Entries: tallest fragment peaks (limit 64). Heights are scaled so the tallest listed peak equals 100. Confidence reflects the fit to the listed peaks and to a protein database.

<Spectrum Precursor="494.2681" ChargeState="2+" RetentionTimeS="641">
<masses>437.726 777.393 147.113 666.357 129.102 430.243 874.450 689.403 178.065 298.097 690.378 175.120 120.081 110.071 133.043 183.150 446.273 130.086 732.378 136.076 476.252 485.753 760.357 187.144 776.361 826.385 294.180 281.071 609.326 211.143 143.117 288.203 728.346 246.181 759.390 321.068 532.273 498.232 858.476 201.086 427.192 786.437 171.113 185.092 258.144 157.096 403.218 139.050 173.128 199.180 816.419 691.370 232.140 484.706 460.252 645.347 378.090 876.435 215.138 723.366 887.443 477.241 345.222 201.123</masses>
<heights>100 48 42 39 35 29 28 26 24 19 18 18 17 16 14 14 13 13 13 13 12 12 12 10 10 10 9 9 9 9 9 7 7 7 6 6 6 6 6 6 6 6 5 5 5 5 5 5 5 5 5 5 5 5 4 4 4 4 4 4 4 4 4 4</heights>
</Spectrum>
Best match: LPSNQAMVK
Confidence in the match: 99%
Other candidates: none in contention
Elemental formula: C42H74N12O13S; Calculated monoisotopic mass: 986.5219 Da; Precursor error: -0.3 ppm; Matched intensity: 39%; Cleavages seen: 4 of 8; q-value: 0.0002; Residues the ladder does not order: S3-M7
Peaks accounted for: 129.102 y1-H2O; 130.086 y1-NH3; 147.113 y1; 183.150 a2; 211.143 b2; 246.181 y2; 427.192 internal PSNQ; 437.726 y8^2+; 485.753 p-NH3^2+; 498.232 internal PSNQA; 777.393 y7; 874.450 y8

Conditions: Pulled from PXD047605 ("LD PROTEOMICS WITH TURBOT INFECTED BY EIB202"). Material from Scophthalmus maximus was analysed. Recorded for this sample: material: liver lipid droplets; time: 48 hours post-injection; treatment: PBS injection (control). Digestion of the proteins employed trypsin. Tandem mass spectra were obtained on Q Exactive HF by means of HCD fragmentation.